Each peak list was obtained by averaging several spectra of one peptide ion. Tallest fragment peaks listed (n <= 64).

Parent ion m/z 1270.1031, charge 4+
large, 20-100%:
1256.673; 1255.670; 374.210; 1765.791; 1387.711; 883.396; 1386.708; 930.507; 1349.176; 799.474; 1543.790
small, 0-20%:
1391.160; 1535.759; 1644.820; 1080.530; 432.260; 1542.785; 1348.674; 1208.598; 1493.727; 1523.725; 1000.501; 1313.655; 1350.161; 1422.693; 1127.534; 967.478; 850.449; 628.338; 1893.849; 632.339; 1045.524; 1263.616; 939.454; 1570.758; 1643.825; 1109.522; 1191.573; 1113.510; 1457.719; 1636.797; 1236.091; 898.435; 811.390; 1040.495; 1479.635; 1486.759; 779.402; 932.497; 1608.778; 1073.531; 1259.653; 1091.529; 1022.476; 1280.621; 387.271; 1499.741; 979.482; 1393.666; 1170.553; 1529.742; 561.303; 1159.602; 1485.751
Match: TTHQETLQTSPDAILN(deam)C(cam)MTTIIINPELFGAPDC(cam)NAQTEAFAEWVK, favoured; else TTHQETLQTSPDAILNC(cam)MTTIIIN(deam)PELFGAPDC(cam)NAQTEAFAEWVK, outside chance
Assigned peaks, assuming the first:
432.260	y3+
561.303	y4+
632.339	y5+
779.402	y6+
811.390	b7+
850.449	y7+
883.396	y15++
939.454	b8+
979.482	y8+
1022.476	b9-H2O+
1040.495	b9+
1080.530	y9+
1109.522	b10-H2O+
1127.534	b10+
1170.553	b21-H2O++
1191.573	y10-NH3+
1208.598	y10+
1236.091	b22++
1393.666	y12+
1523.725	b14+
1636.797	b15+
1765.791	y15+
1893.849	y17+

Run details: The biological material was derived from Escherichia coli. Fragmentation type: HCD.